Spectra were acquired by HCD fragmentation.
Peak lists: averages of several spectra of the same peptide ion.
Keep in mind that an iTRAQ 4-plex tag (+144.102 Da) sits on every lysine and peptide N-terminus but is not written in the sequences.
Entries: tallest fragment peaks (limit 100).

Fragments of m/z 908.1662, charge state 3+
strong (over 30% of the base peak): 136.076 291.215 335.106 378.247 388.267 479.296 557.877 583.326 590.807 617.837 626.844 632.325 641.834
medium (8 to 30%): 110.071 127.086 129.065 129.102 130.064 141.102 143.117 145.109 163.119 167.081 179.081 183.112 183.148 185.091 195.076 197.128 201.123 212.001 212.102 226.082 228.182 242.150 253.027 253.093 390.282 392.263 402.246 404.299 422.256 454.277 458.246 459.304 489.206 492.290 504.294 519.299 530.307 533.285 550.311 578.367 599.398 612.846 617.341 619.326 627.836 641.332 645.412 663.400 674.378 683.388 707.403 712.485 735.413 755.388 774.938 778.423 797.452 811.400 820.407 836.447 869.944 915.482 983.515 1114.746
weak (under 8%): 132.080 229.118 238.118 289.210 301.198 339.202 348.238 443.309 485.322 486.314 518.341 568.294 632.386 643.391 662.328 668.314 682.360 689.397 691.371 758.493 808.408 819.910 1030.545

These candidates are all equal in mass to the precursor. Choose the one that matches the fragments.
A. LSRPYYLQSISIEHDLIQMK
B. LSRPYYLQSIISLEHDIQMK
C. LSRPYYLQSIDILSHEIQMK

Option B.

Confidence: 99%
Fragment annotation:
291.215 y1
617.837 b9-H2O++
583.326 b8++
626.844 b9++
136.076 imm. Y
145.109 whole tag
663.400 y4
422.256 y2
533.285 y3-NH3
110.071 imm. H
519.299 b7++
674.378 b10-H2O++
778.423 y5
458.246 y6++
915.482 y6
550.311 y3
774.938 b12-NH3++
683.388 b10++
1030.545 b16++